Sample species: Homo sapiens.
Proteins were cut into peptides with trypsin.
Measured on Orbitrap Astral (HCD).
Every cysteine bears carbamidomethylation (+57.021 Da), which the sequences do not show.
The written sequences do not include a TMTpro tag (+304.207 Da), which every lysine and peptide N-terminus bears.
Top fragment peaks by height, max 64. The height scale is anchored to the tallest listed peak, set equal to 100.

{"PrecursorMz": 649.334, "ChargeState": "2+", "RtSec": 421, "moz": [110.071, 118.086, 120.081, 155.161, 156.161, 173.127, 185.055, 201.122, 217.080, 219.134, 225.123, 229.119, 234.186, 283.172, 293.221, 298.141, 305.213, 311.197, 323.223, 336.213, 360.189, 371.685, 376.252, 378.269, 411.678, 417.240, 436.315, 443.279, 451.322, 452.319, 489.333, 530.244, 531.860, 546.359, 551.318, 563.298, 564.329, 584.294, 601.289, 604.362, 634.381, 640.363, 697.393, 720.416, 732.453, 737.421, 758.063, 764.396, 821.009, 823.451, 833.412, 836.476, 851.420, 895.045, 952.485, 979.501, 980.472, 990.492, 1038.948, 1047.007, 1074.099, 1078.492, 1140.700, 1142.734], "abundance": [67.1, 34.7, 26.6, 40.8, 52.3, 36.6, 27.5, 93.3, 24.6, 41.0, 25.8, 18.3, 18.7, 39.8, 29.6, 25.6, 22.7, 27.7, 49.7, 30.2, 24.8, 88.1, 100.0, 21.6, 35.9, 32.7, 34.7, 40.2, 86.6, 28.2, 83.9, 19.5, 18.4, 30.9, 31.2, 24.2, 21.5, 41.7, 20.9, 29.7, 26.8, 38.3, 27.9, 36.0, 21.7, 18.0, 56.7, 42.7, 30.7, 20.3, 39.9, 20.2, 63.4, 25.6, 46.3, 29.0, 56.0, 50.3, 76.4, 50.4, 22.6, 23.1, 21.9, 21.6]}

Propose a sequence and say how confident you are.
ALDCSEVTV
Estimated confidence: 0.99

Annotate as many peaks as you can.
ion	m/z
y1	118.086
y2	219.134
b1	376.252
b2	489.333
b3	604.362
b4	764.396
b5	851.420
b6	980.472
y2-H2O	201.122
b5-H2O	833.412
intact tag	305.213

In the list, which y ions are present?
y1 and y2.

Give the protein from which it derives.
Nicotinate phosphoribosyltransferase (NAPRT, Q6XQN6), residues 98 to 106.

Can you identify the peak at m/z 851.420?
The annotation at m/z 851.420 is b5, which stands for the first 5 residues (ALDCS), charge 1+.